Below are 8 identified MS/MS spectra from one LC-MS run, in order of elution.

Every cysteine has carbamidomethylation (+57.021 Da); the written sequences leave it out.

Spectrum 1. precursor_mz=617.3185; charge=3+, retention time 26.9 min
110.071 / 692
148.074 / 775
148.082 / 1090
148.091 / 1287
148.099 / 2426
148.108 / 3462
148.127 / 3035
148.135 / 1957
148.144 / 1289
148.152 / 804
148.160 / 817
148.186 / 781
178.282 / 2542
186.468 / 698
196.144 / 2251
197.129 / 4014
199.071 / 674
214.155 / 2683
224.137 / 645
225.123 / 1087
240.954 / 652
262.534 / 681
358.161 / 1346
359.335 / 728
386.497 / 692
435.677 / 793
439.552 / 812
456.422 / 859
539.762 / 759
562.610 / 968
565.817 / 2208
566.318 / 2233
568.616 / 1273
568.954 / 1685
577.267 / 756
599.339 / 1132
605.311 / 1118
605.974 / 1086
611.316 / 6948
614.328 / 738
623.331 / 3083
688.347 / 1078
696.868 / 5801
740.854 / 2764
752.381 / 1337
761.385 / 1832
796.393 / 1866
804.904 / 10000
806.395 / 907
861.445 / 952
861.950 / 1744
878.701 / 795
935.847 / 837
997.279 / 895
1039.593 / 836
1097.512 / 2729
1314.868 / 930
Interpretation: QLSEFDTEREQLRAK
Confidence in the match: high
Monoisotopic mass: 1848.9330 Da
Bonds covered: 6 of 14
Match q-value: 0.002
Protein match: Cortactin-binding protein 2 (CTTNBP2, Q8WZ74)
Observed mass: 1848.934 Da
Peak identities:
* 804.904 = y13++
* 611.316 = p-H2O+++
* 696.868 = y11++
* 623.331 = y10++
* 214.155 = a2
* 566.318 = y9++ 13C
* 565.817 = y9++
* 796.393 = y13-NH3++
* 761.385 = y12++
* 861.950 = y14++ 13C
* 752.381 = y12-H2O++
* 225.123 = b2-NH3
* 688.347 = y11-NH3++
* 861.445 = y14++
* 614.328 = y10-H2O++
* 224.137 = b2-H2O

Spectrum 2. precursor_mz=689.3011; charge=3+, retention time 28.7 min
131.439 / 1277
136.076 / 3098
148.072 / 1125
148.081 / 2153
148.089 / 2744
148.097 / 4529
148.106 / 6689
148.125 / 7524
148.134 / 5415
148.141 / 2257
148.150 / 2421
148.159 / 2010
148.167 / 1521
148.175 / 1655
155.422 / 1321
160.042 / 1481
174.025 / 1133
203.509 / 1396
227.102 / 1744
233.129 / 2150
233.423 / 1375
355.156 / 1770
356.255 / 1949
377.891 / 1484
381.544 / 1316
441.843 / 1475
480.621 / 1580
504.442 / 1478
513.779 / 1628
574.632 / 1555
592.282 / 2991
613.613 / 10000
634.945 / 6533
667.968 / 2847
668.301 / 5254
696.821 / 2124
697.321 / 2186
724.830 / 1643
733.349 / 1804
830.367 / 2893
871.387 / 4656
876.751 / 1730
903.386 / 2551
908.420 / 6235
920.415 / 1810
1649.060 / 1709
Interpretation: YPM[Oxidation]EHGVVRDWNDM[Oxidation]ER
Confidence in the match: high
Monoisotopic mass: 2064.8782 Da
Bonds covered: 5 of 15
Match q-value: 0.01
Protein match: Beta-centractin (ACTR1B, P42025)
Observed mass: 2064.881 Da
Peak identities:
* 634.945 = y15+++
* 668.301 = y10++
* 871.387 = y14-CH4SO++
* 136.076 = imm. Y
* 830.367 = b7
* 667.968 = p-CH4SO+++
* 903.386 = y14++
* 697.321 = y11++ 13C
* 233.129 = a2
* 696.821 = y11++

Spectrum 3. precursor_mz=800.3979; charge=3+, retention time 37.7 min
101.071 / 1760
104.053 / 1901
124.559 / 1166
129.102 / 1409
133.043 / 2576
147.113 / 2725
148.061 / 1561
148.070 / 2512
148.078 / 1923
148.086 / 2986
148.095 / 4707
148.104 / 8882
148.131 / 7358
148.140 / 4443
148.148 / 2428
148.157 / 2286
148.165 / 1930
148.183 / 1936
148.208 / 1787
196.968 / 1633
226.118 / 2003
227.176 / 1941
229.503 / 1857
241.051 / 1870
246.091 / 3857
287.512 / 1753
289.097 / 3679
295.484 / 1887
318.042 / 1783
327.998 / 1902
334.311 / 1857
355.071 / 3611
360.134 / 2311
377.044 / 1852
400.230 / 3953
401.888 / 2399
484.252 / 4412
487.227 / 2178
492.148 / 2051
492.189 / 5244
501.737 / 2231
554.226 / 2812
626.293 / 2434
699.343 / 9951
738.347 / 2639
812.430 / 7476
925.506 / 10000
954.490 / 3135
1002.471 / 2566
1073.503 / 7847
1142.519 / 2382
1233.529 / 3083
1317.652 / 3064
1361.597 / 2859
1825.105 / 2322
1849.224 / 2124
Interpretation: MNASERELAACQLLISQHEAK
Confidence in the match: very high
Monoisotopic mass: 2398.1733 Da
Bonds covered: 10 of 20
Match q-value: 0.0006
Protein match: Kinesin heavy chain isoform 5C (KIF5C, O60282)
Observed mass: 2398.172 Da
Peak identities:
* 925.506 = y8
* 699.343 = y6
* 1073.503 = b10
* 812.430 = y7
* 484.252 = y4
* 246.091 = b2
* 1233.529 = b11
* 1361.597 = b12
* 147.113 = y1
* 133.043 = imm. C(cam)
* 1002.471 = b9
* 360.134 = int(ACQ)
* 501.737 = b9++
* 104.053 = imm. M
* 101.071 = imm. Q
* 129.102 = y1-H2O

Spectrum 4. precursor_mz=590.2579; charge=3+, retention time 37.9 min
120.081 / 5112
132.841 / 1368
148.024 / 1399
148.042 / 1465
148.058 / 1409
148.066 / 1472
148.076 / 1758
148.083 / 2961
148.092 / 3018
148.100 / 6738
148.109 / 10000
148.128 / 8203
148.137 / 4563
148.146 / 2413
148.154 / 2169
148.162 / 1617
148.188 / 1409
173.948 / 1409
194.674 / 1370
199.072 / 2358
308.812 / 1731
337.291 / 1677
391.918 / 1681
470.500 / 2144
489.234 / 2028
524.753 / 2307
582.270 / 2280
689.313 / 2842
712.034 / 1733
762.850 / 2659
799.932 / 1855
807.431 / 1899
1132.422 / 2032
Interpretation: EDFDVDHFVSDCRK
Confidence in the match: high
Monoisotopic mass: 1767.7522 Da
Bonds covered: 4 of 13
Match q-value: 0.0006
Protein match: Conserved oligomeric Golgi complex subunit 2 (COG2, Q14746)
Observed mass: 1767.752 Da
Peak identities:
* 120.081 = imm. F
* 689.313 = y11++
* 762.850 = y12++
* 524.753 = y8++
* 582.270 = y9++

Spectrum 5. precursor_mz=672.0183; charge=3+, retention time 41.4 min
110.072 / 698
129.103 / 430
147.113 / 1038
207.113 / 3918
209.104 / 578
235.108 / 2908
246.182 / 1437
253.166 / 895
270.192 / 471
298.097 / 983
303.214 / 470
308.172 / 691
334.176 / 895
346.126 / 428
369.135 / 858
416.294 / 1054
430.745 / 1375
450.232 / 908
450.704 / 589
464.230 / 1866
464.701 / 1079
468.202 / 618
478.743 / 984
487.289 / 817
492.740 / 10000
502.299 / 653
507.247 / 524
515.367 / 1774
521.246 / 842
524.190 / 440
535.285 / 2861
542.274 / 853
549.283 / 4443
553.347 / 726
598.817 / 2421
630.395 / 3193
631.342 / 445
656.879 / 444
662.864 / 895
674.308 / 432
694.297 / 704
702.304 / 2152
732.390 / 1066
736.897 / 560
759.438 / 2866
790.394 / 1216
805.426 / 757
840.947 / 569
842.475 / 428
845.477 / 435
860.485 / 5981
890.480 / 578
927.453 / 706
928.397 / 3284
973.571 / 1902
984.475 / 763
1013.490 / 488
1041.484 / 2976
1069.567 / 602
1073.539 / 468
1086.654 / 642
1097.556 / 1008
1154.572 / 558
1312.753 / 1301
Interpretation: SFVAHCPELLTEDVIRK
Confidence in the match: very high
Monoisotopic mass: 2013.0353 Da
Bonds covered: 13 of 16
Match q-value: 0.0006
Protein match: HEAT repeat-containing protein 5B (HEATR5B, Q9P2D3)
Observed mass: 2013.033 Da
Peak identities:
* 860.485 = y7
* 207.113 = a2
* 928.397 = b8
* 630.395 = y5
* 1041.484 = b9
* 235.108 = b2
* 759.438 = y6
* 702.304 = b6
* 973.571 = y8
* 515.367 = y4
* 430.745 = y7++
* 1312.753 = y11
* 464.701 = b8++
* 147.113 = y1
* 298.097 = int(HC)
* 334.176 = b3
* 369.135 = int(AHC)
* 542.274 = b5
* 521.246 = b9++
* 487.289 = y8++
* 805.426 = y13++
* 110.072 = imm. H
* 308.172 = int(VAH)
* 1086.654 = y9
* 468.202 = int(VAHC)
* 890.480 = y15++
* 209.104 = int(AH)
* 840.947 = y14++
* 736.897 = y12++
* 1154.572 = b10
* 1013.490 = a9
* 270.192 = int(IR)
* 303.214 = y2
* 656.879 = y11++
* 524.190 = int(HCPE)
* 674.308 = a6
* 129.103 = y1-H2O
* 842.475 = y7-H2O
* 346.126 = int(TED)

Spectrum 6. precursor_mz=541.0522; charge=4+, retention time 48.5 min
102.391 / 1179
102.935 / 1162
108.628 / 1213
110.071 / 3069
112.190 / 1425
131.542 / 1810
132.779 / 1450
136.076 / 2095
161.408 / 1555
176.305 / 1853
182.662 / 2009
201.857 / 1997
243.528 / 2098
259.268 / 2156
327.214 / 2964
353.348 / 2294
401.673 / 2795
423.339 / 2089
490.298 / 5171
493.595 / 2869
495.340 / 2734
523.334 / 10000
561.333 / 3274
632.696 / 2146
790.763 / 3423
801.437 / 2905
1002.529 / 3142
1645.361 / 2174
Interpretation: GRIPVLSWIHPESQATITR
Confidence in the match: high
Monoisotopic mass: 2160.1804 Da
Bonds covered: 5 of 18
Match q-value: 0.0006
Protein match: Phosphatidylinositol-3,5-bisphosphate 3-phosphatase MTMR2 (MTMR2, Q13614)
Observed mass: 2160.180 Da
Peak identities:
* 523.334 = b5
* 490.298 = y4
* 561.333 = y5
* 1002.529 = y9
* 110.071 = imm. H
* 327.214 = b3
* 495.340 = a5

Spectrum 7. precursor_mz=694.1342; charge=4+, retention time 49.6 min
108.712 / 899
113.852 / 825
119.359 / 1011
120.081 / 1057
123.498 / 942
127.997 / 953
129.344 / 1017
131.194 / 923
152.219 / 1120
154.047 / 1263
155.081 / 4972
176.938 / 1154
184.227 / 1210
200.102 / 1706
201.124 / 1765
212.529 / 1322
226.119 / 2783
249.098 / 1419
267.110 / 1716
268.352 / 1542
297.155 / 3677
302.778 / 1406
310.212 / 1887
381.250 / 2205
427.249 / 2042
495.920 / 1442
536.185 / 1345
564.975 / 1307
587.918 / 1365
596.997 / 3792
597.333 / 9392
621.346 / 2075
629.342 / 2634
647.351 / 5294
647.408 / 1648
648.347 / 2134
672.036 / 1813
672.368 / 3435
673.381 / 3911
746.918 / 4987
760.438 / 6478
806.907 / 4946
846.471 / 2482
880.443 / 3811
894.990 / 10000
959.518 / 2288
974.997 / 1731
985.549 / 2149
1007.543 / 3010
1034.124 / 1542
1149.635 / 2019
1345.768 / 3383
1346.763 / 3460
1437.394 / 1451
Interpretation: EHPVLALPGAPAQFPVLEEHRPLQK
Confidence in the match: high
Monoisotopic mass: 2772.5075 Da
Bonds covered: 8 of 24
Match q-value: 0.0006
Protein match: GDP-fucose protein O-fucosyltransferase 1 (POFUT1, Q9H488)
Observed mass: 2772.508 Da
Peak identities:
* 894.990 = y15++
* 760.438 = b7
* 647.351 = b6
* 746.918 = y12++
* 155.081 = int(PG)
* 673.381 = y11++
* 596.997 = y15+++
* 297.155 = int(PAQ)
* 1346.763 = y11 13C
* 672.368 = y18+++ 13C
* 1345.768 = y11
* 1007.543 = y18++
* 226.119 = int(PGA)
* 629.342 = b6-H2O
* 846.471 = y14++
* 381.250 = int(PVLA)
* 985.549 = b10
* 1149.635 = y9
* 310.212 = int(PVL)
* 672.036 = y18+++
* 267.110 = b2
* 200.102 = int(AQ)
* 249.098 = b2-H2O
* 120.081 = imm. F

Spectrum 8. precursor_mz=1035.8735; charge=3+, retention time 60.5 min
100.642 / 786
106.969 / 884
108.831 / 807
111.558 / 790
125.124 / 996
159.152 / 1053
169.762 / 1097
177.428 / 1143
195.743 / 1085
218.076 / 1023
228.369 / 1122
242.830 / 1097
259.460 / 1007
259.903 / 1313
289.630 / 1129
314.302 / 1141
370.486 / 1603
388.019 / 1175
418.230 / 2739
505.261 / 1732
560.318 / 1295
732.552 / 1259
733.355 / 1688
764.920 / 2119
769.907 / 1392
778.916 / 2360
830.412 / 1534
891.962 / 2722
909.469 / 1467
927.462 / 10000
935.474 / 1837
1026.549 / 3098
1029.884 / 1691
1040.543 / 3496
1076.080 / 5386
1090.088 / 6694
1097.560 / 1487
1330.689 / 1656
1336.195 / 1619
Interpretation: RREAEALLQSMGLTPESPIVPPPMSPSSK
Confidence in the match: high
Monoisotopic mass: 3104.5998 Da
Bonds covered: 9 of 28
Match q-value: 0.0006
Protein match: Isoform 2B of Cytoplasmic dynein 1 intermediate chain 2 (DYNC1I2, Q13409-2)
Observed mass: 3104.599 Da
Peak identities:
* 927.462 = y9
* 1090.088 = b20++
* 1040.543 = b19++
* 418.230 = y4
* 891.962 = b16++
* 778.916 = b14++
* 935.474 = b17++
* 505.261 = y5
* 1029.884 = p-H2O+++
* 733.355 = y7
* 1336.195 = b25-NH3++
* 830.412 = y8
* 769.907 = b14-H2O++

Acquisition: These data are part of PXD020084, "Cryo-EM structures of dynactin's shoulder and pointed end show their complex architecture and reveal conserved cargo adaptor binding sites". Sampled organism(s): Homo sapiens. Purified dynactin crosslinked with BS3, acetone precipitated, reduced, alkylated, Lys-C/trypsin digested; crosslinks enriched by SCX or peptide SEC fractionation; nanoLC on 50 cm EASY-Spray column, Orbitrap Fusion Lumos data-dependent acquisition. Recorded for this sample: run type: fraction series; material: purified dynactin complex from brain; treatment: BS3 crosslinking; dose: 1.5 mM BS3; time: 2 hours crosslinking at 4 °C; extract: strong cation exchange crosslink enrichment; fraction: SCX fractions 20-21. Digestion protease: trypsin. The instrument used was Orbitrap Fusion Lumos.